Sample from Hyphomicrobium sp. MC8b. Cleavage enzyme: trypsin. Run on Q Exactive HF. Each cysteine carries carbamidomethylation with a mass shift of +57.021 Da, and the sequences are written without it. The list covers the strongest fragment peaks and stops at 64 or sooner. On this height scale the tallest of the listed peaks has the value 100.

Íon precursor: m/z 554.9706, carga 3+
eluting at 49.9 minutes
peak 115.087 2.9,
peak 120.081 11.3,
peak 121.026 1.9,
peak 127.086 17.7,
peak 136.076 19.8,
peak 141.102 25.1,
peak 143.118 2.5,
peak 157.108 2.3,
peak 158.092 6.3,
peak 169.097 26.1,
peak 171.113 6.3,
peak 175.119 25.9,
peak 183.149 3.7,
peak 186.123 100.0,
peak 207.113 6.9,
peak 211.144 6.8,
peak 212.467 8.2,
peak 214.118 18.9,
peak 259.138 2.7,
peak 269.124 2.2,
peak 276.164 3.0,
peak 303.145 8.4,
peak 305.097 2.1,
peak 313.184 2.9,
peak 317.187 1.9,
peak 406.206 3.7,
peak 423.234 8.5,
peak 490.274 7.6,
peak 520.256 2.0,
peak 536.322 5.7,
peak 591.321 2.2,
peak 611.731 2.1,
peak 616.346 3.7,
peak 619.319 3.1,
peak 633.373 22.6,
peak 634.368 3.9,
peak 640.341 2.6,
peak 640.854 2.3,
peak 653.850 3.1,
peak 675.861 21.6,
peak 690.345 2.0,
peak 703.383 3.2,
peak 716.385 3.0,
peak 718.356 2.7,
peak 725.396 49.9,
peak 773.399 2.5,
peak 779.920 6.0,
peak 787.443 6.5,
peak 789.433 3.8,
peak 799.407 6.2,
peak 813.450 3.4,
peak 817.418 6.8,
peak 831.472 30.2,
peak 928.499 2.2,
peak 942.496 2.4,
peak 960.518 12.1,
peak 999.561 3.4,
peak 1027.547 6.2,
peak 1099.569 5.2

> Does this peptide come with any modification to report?
No modification to report.

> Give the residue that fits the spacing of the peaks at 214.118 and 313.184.
Spacing 99.066 -> valine (V), residue mass 99.068.

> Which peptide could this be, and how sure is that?
NVVAYREPTPLFTR
Match probability: 0.99
Competing matches: -

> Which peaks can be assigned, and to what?
186.12 a2 | 725.40 y12(2+) | 831.47 y7 | 175.12 y1 | 633.37 y5 | 675.86 y11(2+) | 136.08 Imm-Y | 214.12 b2 | 960.52 y8 | 120.08 Imm-F | 423.23 y3 | 490.27 internal VAYR | 211.14 internal PL | 171.11 internal VA | 158.09 y1-NH3 | 536.32 y4 | 183.15 internal PL-CO | 406.21 y3-NH3 | 616.35 y5-NH3 | 813.45 y7-H2O | 703.38 b6 | 276.16 y2 | 716.39 y12-H2O(2+) | 313.18 b3 | 259.14 y2-NH3 | 640.34 y10(2+) | 143.12 internal VA-CO | 942.50 y8-H2O | 157.11 y1-H2O | 317.19 y5(2+)